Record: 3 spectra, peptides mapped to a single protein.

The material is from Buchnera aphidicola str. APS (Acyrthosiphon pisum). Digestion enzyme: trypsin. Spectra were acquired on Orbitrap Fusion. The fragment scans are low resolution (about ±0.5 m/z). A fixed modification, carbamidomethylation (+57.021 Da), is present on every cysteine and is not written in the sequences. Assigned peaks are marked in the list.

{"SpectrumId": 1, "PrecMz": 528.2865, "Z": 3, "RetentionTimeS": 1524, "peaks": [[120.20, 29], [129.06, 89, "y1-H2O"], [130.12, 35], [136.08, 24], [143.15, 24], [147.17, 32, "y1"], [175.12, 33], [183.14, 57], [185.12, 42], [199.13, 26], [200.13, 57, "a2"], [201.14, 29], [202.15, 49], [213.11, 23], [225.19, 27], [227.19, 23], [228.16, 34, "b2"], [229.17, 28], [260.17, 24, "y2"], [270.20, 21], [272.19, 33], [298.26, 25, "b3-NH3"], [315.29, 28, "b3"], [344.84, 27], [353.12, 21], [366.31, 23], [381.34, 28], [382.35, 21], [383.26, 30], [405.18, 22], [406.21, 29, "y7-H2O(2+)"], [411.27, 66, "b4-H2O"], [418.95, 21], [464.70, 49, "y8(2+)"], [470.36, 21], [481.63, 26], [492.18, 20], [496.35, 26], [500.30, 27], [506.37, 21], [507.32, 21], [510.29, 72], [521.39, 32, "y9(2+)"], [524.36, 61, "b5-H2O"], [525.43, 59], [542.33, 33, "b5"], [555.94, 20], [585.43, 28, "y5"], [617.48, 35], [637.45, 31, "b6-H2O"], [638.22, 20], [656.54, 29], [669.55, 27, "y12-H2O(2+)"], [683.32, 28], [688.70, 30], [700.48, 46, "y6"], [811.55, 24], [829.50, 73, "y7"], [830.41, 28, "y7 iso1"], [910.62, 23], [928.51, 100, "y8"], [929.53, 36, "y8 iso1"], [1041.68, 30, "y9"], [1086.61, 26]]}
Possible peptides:
* QVSNIIVEDSHTLK 99%

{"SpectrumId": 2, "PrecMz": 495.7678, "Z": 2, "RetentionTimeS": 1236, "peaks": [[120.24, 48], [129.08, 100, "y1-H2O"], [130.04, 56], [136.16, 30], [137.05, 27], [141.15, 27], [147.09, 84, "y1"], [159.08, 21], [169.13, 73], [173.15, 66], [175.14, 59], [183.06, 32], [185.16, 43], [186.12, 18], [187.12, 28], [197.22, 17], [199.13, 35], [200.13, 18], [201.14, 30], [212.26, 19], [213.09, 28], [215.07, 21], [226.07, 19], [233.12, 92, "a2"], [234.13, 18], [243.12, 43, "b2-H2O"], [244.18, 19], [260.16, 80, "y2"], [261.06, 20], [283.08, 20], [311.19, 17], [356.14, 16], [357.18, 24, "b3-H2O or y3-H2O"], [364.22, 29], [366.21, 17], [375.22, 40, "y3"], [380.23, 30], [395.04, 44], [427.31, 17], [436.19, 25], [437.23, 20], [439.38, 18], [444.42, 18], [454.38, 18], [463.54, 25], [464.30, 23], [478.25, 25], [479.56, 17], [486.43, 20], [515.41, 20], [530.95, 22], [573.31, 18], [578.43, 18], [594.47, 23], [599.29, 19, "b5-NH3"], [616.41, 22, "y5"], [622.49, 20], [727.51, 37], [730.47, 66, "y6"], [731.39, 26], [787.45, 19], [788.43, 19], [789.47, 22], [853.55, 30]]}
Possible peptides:
* M(+15.99)INQIDIK 99%

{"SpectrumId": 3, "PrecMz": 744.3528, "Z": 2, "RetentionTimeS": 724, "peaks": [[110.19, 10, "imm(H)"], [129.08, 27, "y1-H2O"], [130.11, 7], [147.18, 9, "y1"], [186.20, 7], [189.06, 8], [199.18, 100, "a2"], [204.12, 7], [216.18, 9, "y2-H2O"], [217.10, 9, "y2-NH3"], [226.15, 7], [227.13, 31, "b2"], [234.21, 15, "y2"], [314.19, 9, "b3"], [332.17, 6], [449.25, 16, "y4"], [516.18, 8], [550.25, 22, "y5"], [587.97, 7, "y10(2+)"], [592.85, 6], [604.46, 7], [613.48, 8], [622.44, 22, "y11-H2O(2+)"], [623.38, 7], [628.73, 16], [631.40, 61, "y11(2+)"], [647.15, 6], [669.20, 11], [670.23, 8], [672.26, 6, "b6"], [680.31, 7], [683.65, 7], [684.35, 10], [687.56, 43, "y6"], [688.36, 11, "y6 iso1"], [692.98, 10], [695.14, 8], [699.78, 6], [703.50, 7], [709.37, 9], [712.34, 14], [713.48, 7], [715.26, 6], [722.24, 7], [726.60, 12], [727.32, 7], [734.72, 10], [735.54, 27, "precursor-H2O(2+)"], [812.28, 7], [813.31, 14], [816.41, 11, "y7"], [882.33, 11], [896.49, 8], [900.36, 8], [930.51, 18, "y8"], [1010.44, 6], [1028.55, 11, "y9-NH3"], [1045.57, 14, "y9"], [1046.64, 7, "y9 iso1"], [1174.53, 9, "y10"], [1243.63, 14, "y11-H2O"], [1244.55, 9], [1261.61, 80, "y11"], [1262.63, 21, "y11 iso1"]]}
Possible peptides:
* IISEDNEHTSQSK 99%

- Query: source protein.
  Ribosome-recycling factor (frr, P57328).

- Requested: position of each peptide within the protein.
  MINQIDIK (1-8), QVSNIIVEDSHTLK (53-66), IISEDNEHTSQSK (147-159).

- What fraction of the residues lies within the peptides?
  Sequence coverage is 19% (35 of 185 residues).